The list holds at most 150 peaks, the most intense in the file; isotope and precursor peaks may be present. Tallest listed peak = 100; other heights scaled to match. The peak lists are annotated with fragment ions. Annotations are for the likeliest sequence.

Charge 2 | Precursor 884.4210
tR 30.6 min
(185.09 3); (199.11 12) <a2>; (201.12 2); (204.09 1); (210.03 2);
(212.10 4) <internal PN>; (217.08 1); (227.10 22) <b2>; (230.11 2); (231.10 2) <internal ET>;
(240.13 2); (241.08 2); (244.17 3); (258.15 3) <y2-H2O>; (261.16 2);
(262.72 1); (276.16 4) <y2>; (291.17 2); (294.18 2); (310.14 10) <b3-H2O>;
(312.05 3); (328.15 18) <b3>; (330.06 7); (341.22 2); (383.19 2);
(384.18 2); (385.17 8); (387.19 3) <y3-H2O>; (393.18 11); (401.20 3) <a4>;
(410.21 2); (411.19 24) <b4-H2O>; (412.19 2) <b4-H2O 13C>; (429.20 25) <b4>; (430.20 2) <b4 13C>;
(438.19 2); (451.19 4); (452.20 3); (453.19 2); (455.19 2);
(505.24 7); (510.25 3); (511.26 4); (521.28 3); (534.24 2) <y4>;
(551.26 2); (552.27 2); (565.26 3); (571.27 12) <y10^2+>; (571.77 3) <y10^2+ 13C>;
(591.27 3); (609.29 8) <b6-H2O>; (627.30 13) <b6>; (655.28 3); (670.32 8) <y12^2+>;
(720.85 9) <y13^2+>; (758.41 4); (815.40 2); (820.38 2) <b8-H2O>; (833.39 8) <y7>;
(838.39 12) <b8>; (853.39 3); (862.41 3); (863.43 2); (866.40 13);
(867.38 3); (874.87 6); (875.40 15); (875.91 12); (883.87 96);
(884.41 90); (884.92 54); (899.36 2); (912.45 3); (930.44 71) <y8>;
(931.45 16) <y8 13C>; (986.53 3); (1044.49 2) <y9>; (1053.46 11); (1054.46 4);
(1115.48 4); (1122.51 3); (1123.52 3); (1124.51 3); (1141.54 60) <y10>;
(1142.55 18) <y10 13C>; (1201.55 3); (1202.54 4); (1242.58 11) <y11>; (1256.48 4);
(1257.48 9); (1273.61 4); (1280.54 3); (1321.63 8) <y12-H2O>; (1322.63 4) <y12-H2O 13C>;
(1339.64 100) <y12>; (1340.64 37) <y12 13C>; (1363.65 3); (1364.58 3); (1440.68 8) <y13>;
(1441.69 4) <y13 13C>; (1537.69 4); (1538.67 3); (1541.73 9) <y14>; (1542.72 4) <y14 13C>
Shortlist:
1) PETTPTPNPPTTEEEK (99%)
Modified residues: none; Organism: Homo sapiens

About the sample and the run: The sample material stems from Homo sapiens. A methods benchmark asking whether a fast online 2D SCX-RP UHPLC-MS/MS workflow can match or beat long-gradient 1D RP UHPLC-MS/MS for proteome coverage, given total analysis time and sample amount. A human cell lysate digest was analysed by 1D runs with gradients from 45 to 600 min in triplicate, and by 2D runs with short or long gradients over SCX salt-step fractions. The sample: run type: fraction series; material: cell lysate tryptic digest; method: 2D SCX-RP UHPLC-MS/MS, short gradients; fraction: SCX 5 mM salt step. The experiment used HCD for fragmentation.